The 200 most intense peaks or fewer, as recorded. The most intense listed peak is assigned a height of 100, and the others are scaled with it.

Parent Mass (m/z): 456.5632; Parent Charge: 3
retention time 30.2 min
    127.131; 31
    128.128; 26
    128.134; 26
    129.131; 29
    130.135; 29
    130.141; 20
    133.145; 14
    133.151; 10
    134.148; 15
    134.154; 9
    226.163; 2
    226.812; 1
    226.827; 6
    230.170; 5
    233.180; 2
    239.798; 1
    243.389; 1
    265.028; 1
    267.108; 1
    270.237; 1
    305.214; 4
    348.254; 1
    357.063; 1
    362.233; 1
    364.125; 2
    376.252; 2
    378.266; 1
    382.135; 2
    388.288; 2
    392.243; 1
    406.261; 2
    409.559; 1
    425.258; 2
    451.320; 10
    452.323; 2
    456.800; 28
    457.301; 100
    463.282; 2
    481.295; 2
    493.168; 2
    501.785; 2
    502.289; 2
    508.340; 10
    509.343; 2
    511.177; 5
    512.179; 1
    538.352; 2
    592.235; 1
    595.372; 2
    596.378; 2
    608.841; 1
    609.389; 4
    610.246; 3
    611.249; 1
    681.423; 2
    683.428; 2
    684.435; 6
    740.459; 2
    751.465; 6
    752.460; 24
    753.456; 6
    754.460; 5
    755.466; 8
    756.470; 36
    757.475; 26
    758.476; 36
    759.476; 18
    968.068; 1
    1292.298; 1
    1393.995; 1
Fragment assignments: 451.320 = y1, 226.163 = y1(2+), 508.340 = y2, 595.372 = y3, 382.135 = b3, 511.177 = b4, 610.246 = b5, 364.125 = b3-18, 493.168 = b4-18, 592.235 = b5-18, 305.214 = whole tag, 127.131 = reporter ion, 128.128 = reporter ion, 128.134 = reporter ion, 129.131 = reporter ion, 130.135 = reporter ion, 130.141 = reporter ion, 133.145 = reporter ion, 133.151 = reporter ion, 134.148 = reporter ion, 134.154 = reporter ion, 452.323 = y1+i, 509.343 = y2+i, 512.179 = b4+i, 611.249 = b5+i
Proposed sequence: EDHEVYSGK[TMTpro]
P(correct): 99%
Chemical formula: C53[13C]7H91N13[15N]2O21
Monoisotopic mass: 1366.6689 Da
Precursor mass error: -0.9 ppm
Backbone bonds with an ion: 6 of 8
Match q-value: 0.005
Protein: Copper-containing nitrite reductase (Bd2608, Q6MK08)
Observed mass: 1366.668 Da
Order not shown by the fragments: E1-H3

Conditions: Digestion of the proteins employed trypsin. MS instrument: Orbitrap Fusion Lumos.